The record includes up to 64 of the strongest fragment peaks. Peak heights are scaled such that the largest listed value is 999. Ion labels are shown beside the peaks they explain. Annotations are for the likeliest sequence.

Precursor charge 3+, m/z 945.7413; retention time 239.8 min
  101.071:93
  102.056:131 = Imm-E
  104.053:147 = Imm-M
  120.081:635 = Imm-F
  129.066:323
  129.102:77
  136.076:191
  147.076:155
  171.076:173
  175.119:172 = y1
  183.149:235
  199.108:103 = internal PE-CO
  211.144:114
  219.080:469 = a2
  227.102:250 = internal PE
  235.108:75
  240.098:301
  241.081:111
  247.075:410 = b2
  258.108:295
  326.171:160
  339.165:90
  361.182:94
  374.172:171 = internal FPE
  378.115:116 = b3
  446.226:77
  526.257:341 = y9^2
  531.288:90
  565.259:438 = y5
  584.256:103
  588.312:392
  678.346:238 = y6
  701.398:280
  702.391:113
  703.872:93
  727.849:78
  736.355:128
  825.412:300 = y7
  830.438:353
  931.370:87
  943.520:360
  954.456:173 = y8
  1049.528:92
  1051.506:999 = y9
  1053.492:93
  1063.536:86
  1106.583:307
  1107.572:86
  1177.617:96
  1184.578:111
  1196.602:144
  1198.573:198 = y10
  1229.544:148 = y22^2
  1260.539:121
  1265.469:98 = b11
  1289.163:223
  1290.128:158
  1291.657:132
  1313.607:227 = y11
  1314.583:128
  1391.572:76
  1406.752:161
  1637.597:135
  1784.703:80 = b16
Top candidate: DMMSEIDRDGN(+0.98)GTVDFPEFLGMMAR
ID confidence: 80%

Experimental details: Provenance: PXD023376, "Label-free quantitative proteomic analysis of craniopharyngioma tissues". Sample source (organism): Homo sapiens. Sample conditions: material: tumor tissue; clinical group: papillary craniopharyngioma. Protease used: trypsin. Recorded with HCD fragmentation (instrument: Q Exactive Plus).